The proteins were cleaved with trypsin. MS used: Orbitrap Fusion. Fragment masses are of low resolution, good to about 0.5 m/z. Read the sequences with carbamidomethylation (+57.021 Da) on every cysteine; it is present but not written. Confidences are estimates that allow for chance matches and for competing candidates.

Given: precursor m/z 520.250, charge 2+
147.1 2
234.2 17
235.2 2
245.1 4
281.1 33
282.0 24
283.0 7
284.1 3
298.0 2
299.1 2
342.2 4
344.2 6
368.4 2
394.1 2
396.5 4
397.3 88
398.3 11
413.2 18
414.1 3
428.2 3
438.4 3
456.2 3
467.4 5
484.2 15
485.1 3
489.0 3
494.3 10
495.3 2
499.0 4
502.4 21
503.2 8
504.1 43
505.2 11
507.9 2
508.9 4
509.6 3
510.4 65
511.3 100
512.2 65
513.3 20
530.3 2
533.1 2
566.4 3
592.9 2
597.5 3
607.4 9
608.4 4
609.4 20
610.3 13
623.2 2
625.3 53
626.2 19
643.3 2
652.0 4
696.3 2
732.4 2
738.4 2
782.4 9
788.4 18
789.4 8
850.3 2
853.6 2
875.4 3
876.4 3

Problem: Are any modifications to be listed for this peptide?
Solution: None.

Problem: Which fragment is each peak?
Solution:
147.1  y1
234.2  y2
397.3  y3
510.4  y4
609.4  y5
738.4  y6
530.3  b5
643.3  b6
413.2  b4-H2O
625.3  b6-H2O
788.4  b7-H2O
875.4  b8-H2O
511.3  precursor-H2O^2
398.3  y3 M+1
414.1  b4-H2O M+1
626.2  b6-H2O M+1
789.4  b7-H2O M+1

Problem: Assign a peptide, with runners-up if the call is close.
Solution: EGDEVIYSK
Assignment confidence: very high, 99%
Also possible: none found

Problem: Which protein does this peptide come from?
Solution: Co-chaperonin GroES (groES, A0AAC9W3J5), residues 60 to 68.